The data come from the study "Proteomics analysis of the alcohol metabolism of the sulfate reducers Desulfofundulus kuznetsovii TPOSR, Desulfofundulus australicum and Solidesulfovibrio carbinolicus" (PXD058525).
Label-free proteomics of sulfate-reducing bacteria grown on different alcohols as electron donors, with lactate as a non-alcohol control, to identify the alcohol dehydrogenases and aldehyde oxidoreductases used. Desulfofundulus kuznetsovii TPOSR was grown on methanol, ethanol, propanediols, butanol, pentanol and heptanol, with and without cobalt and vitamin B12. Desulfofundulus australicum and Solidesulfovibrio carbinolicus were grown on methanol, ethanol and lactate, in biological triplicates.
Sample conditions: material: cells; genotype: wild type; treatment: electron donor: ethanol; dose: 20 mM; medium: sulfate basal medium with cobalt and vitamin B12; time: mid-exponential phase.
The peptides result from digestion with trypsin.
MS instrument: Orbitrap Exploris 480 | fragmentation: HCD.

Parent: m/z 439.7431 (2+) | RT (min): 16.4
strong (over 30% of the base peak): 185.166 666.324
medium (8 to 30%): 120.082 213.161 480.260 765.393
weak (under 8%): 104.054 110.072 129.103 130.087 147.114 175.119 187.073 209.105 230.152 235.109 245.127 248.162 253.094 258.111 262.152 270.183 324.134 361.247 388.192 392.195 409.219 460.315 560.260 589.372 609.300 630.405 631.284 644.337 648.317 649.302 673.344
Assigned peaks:
- y1 +R, 175.119
- y2 +S, 262.152
- y3 +F, 409.219
- y4 +A, 480.260
- y5 +E, 609.300
- y6 +G, 666.324
- y7 +V, 765.393
- b2 +LV, 213.161
- b3 +G, 270.183
- y2-17, 245.127
- y3-17, 392.195
- y6-18, 648.317
- y6-17, 649.302
- a2, 185.166
- internal-GE, 187.073
- internal-FS, 235.109
- internal-GEA, 258.111
- imm F, 120.082
Candidate: LVGEAFSR
How sure: 99%
PTMs: none
Intensity explained: 82%
Cleavages seen: 7 of 7
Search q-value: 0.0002
Protein match: Methionine synthase (C3Y92_10120, A0A4V0YQU9)
Protein positions: 212-219
Residues whose order the peaks leave open: none